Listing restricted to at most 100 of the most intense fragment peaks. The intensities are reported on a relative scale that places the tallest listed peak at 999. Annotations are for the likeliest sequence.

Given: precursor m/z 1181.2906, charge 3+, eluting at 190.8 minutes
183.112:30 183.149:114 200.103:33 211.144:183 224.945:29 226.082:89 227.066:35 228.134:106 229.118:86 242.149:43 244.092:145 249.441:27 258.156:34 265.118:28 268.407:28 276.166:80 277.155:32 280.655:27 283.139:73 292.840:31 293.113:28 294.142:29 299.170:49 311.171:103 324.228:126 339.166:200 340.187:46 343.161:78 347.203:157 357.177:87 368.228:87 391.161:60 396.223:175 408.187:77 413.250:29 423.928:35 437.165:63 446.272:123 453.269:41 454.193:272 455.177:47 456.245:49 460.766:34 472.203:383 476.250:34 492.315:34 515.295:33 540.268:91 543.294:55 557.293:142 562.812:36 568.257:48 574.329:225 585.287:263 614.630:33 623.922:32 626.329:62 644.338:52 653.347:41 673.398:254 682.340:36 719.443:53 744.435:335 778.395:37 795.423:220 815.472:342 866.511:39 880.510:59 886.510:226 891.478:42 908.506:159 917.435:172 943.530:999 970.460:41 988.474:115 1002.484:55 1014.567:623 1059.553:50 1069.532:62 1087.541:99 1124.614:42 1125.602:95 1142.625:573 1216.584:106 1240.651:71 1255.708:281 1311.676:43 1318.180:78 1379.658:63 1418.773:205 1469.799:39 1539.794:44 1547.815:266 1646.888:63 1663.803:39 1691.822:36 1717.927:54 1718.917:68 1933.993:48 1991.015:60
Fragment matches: y10 943.530; y11 1014.567; y12 1142.625; b4 472.203; y8 815.472; y7 744.435; y13 1255.708; b4-H2O 454.193; y15 1547.815; b5 585.287; y6 673.398; y9 886.510; y5 574.329; b7 795.423; y14 1418.773; b3-H2O 339.166; int IP 211.144; int PAGGI 396.223; b8 908.506; y3 347.203; b2 244.092; a5 557.293; int IPI 324.228; y4 446.272; int IP-CO 183.149; int NL 228.134; y12-NH3 1125.602; b2-H2O 226.082; b3 357.177; int LD 229.118; y2 276.166; int NLD 343.161; int PAGG 283.139; y17 iso1 1718.917; y16 1646.888; y20 1991.015; a8 880.510; int PAGGIF 543.294; y17 1717.927; int NLDI 456.245; int AVQ 299.170; y19 1933.993; b5-NH3 568.257; b4-NH3 455.177; int LQ 242.149; y12-H2O 1124.614; b8-NH3 891.478; b7-NH3 778.395; b6 682.340; y12-H2O++ 562.812; b2-NH3 227.066; int PIIPA 492.315; int YLQA 476.250; y2-H2O 258.156; int QA 200.103; int YL 277.155; int EY-CO 265.118; int EY 293.113
Proposed sequence: ENLDIPIIPAGGIFTGTDAVEYLQAGAAAVQVATR, near certain
PTMs: none
Calculated mass: 3540.8464 Da
Explained intensity: 79%
Source protein: Uncharacterized protein (CT0398, Q8KFC9)
Position in protein: 231-265
Species: Chlorobaculum tepidum

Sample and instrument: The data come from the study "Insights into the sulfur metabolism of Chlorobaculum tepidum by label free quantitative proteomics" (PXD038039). The sample was prepared from Chlorobaculum tepidum TLS. The sample: material: whole cell lysate; time: 20 hours post incubation. Peptides were produced with trypsin as the protease. Tandem mass spectra were obtained by HCD.